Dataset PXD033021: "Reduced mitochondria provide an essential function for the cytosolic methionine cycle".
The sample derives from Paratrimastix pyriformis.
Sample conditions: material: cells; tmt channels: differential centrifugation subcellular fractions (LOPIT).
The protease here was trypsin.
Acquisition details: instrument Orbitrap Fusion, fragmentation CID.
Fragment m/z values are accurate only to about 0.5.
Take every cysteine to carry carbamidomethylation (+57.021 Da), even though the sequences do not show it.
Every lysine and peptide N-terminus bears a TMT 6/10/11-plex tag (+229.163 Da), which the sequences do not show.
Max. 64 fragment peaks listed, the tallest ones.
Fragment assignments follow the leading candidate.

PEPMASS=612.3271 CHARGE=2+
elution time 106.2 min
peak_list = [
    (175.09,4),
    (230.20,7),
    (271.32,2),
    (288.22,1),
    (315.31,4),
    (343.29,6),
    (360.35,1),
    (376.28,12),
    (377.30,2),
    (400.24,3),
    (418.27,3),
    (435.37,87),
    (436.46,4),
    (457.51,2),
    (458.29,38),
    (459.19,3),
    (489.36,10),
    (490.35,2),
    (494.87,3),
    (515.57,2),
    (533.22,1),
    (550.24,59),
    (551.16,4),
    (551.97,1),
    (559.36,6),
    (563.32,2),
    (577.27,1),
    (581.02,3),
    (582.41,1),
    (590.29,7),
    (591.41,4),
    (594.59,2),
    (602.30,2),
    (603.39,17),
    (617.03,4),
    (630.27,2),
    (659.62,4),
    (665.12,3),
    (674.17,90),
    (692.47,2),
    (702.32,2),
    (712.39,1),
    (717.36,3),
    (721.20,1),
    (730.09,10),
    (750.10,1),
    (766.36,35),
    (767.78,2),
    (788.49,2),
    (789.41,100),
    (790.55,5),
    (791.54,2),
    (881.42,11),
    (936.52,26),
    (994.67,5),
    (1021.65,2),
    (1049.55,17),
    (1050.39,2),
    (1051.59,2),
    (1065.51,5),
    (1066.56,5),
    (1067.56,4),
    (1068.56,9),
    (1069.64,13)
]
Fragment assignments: 175.09 [y1] | 288.22 [y2] | 315.31 [a1] | 343.29 [b1] | 418.27 [y3-NH3] | 435.37 [y3] | 436.46 [y3+i] | 458.29 [b2] | 459.19 [b2+i] | 550.24 [y4] | 551.16 [y4+i] | 559.36 [b3] | 603.39 [precursor-H2O²⁺] | 674.17 [b4] | 766.36 [y6] | 789.41 [b5] | 790.55 [b5+i] | 881.42 [y7] | 936.52 [b6] | 1021.65 [a7] | 1049.55 [b7] | 1050.39 [b7+i]
Sequence: LDTDDFLR
Posterior probability: 0.99
Modifications: only the fixed ones
Molecular formula: C51[13C]4H87N12[15N]O18
Monoisotopic mass: 1222.6397 Da
Matched intensity: 77%
Precursor neutral mass: 1222.640 Da
Order not fixed by the main ion series: none